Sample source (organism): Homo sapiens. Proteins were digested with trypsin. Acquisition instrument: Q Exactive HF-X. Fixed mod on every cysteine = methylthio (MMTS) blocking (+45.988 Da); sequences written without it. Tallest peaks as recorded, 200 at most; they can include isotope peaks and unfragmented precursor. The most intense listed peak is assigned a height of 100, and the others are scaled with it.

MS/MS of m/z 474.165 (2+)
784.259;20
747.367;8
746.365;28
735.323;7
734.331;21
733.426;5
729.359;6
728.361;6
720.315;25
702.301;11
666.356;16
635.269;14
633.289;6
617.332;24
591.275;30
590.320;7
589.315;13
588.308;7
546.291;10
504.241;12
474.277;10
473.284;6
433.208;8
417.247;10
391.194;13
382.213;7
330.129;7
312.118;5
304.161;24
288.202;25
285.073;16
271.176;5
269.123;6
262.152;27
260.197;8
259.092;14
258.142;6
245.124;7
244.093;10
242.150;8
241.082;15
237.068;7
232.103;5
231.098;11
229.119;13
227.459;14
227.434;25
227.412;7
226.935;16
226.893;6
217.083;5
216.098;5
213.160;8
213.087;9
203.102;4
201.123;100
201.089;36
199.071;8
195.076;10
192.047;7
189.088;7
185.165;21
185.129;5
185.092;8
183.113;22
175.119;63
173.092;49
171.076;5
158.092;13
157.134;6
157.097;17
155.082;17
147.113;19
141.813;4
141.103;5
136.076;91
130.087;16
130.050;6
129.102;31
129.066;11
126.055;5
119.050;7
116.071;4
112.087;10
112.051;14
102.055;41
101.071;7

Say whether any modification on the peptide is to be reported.
Negative.

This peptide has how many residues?
A total of 7 residues.

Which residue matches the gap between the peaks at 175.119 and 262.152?
Gap: 87.033 | Match: serine (S) | Residue mass: 87.032

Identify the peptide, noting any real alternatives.
- YCEDESR, highly likely

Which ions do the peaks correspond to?
102.055 immonium E, 112.087 immonium R-17, 136.076 immonium Y, 158.092 y(1)-17, 175.119 y(1), 245.124 y(2)-17, 262.152 y(2), 285.073 a(2), 391.194 y(3), 635.269 y(5), 784.259 y(6)

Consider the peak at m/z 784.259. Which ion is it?
Peak m/z 784.259 -> y(6): the last 6 residues (CEDESR), charge 1+.

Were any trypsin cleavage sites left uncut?
Missed cleavages: none.